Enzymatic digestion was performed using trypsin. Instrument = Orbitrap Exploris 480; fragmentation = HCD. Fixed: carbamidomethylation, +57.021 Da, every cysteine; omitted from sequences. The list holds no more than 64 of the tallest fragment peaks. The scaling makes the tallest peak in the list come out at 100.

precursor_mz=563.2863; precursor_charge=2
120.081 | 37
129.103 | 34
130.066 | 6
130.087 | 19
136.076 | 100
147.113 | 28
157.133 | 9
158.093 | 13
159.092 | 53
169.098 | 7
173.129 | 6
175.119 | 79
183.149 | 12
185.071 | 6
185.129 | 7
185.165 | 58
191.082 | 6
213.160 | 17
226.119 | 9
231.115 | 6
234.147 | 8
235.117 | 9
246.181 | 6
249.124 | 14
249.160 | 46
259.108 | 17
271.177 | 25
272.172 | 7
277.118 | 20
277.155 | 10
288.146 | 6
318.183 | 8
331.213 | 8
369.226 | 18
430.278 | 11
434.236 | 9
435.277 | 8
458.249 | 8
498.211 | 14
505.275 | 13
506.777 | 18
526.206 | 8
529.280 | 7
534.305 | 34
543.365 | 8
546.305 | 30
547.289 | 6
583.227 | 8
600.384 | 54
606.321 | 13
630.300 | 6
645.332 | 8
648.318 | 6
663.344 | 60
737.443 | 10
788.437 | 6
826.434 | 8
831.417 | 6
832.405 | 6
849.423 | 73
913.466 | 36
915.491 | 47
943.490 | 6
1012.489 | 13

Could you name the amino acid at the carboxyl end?
It is arginine (R).

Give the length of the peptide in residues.
10 amino acid residues.

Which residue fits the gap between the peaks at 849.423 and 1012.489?
The gap comes to 163.066. The residue that fits is tyrosine (Y), residue mass 163.063.

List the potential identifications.
IYWGTATTGR - 0.99

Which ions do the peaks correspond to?
136.08: imm Y
175.12: y1+
849.42: y8+
663.34: y7+
159.09: imm W
249.16: a2+
1012.49: y9+
158.09: y1-NH3+
505.28: y5+
606.32: y6+
277.16: b2+
434.24: y4+
645.33: y7-H2O+
832.41: y8-NH3+
831.42: y8-H2O+

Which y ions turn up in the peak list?
y1, y4, y5, y6, y7, y8 and y9.

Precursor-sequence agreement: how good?
Calculated m/z: 563.2880; error: -3.0 ppm.

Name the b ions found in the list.
b2.